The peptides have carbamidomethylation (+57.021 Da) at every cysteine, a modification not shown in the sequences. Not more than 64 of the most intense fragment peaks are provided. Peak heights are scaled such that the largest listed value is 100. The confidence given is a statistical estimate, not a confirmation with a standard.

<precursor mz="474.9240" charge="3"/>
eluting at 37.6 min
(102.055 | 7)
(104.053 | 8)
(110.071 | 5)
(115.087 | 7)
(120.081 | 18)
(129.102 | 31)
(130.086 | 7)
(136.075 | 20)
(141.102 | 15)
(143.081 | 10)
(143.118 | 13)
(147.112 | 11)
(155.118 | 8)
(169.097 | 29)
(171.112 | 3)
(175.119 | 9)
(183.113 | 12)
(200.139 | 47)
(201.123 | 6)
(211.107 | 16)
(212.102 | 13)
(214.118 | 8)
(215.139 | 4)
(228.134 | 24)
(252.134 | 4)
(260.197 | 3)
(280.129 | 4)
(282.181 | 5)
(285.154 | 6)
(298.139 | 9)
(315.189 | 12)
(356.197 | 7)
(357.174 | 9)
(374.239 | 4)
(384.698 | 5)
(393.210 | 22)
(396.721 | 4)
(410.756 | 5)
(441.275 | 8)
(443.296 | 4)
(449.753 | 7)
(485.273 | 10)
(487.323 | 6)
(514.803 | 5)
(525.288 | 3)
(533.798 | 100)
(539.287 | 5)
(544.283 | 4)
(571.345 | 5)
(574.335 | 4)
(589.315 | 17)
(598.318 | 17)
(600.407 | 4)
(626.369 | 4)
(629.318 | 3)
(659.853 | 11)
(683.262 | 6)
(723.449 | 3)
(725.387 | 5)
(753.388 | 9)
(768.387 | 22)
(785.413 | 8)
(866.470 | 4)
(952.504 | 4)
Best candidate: NLEPALPGRWGGR
Conf.: 99%
Lower-ranked matches: none
PTMs: none
Monoisotopic mass: 1421.7528 Da
Intensity explained: 55%
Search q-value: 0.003
Taxon: Homo sapiens
Measured neutral mass: 1421.750 Da
Order taken from the database: N1-L2, P7-G12
Labelled peaks: 533.798 (y10++); 200.139 (a2); 169.097 (PA internal); 228.134 (b2); 393.210 (y7++); 768.387 (y7-NH3); 589.315 (y11-H2O++); 598.318 (y11++); 211.107 (b2-NH3); 141.102 (PA-CO internal); 485.273 (y9++); 357.174 (b3); 298.139 (EPA internal); 175.119 (y1); 785.413 (y7); 449.753 (y8++); 102.055 (immonium E); 384.698 (y7-NH3++); 282.181 (PAL internal); 280.129 (EPA-H2O internal); 952.504 (y9-NH3); 525.288 (y10-NH3++)

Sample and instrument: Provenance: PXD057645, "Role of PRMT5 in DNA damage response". The origin of the sample is Homo sapiens. The study examines PRMT5, a symmetric arginine dimethyltransferase, and its interacting nuclear and mitochondrial proteins in human cells, and evaluates arginine methylation of these partners. Digestion enzyme: trypsin. Instrument: Orbitrap Exploris 240, HCD.